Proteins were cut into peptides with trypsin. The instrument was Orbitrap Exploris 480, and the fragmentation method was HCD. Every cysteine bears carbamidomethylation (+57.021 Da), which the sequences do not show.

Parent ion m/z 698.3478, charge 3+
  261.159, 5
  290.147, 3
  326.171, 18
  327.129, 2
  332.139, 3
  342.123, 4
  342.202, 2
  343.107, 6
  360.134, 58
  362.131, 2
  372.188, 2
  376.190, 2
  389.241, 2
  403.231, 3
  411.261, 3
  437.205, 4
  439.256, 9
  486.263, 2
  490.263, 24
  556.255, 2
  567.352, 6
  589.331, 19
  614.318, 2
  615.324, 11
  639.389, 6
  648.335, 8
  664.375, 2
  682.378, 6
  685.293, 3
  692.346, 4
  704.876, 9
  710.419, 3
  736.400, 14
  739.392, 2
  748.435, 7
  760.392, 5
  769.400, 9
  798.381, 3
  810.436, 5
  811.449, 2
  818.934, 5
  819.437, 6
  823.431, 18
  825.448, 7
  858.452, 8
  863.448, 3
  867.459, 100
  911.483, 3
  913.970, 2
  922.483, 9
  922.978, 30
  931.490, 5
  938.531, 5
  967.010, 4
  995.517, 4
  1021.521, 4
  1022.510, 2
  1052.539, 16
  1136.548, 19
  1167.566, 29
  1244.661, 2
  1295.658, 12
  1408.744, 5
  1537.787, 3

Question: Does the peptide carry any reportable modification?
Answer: None to report.

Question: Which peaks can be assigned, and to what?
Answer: {"290.15": "y_2 +DR", "403.23": "y_3 +L", "490.26": "y_4 +S", "589.33": "y_5 +V", "736.40": "y_6 +F", "823.43": "y_7 +S", "995.52": "y_9 +AT", "1052.54": "y_10 +G", "1167.57": "y_11 +D", "1295.66": "y_12 +K", "648.34": "y_12 2+", "1408.74": "y_13 +L", "704.88": "y_13 2+", "1537.79": "y_14 +E", "769.40": "y_14 2+", "818.93": "y_15 2+ +V", "867.46": "y_16 2+ +P", "931.49": "y_17 2+ +Q", "967.01": "y_18 2+ +A", "360.13": "b_3 +CAQ", "556.26": "b_5 +PV", "685.29": "b_6 +E", "798.38": "b_7 +L", "760.39": "y_14-H2O 2+", "858.45": "y_16-H2O 2+", "922.48": "y_17-H2O 2+", "922.98": "y_17-NH3 2+", "342.12": "b_3-H2O", "343.11": "b_3-NH3", "332.14": "a_3", "692.35": "precursor-H2O 3+", "326.17": "internal PVE", "342.20": "internal VEL", "372.19": "internal KDGA", "439.26": "internal PVEL", "567.35": "internal PVELK", "682.38": "internal PVELKD", "819.44": "y_15 2+ iso1"}

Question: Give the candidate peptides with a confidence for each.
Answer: CAQPVELKDGATSFVSLDR (confidence 0.99)
Probable co-eluting peptide: FIDGTDPYVLEK, 2+, precursor 698.85. Ions: b_2 261.16, b_3 376.19, y_3 389.24, y_7 863.45, y_9 1021.52, y_10 1136.55